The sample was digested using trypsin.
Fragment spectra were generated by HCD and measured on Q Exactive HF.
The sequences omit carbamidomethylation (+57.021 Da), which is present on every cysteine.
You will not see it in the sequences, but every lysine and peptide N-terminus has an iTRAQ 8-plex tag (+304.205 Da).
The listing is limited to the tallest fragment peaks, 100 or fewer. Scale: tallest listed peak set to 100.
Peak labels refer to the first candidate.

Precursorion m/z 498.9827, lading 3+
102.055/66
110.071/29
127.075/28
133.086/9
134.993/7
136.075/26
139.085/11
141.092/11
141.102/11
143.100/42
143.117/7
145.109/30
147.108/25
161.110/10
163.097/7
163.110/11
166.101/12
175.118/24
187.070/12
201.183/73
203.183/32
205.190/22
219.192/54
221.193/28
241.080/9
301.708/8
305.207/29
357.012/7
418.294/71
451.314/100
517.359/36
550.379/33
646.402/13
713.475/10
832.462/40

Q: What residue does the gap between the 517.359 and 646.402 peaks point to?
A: The separation is 129.043, consistent with glutamate (E) at residue mass 129.043.

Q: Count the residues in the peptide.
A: Residues: 8.

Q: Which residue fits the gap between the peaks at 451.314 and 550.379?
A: The spacing of 99.065 matches valine (V), whose residue mass is 99.068.

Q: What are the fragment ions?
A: {"E immonium": 102.055, "cleaved tag": 305.207, "b1": 418.294, "y1": 451.314, "b2": 517.359, "y2": 550.379, "b3": 646.402, "b5": 832.462}

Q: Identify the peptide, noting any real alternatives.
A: LVEEGLVK
Probability correct: 99%

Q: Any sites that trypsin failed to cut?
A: No.

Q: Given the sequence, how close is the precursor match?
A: The m/z should be 498.9832 in theory, so the error is -1.1 ppm.

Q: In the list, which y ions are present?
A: y1 and y2.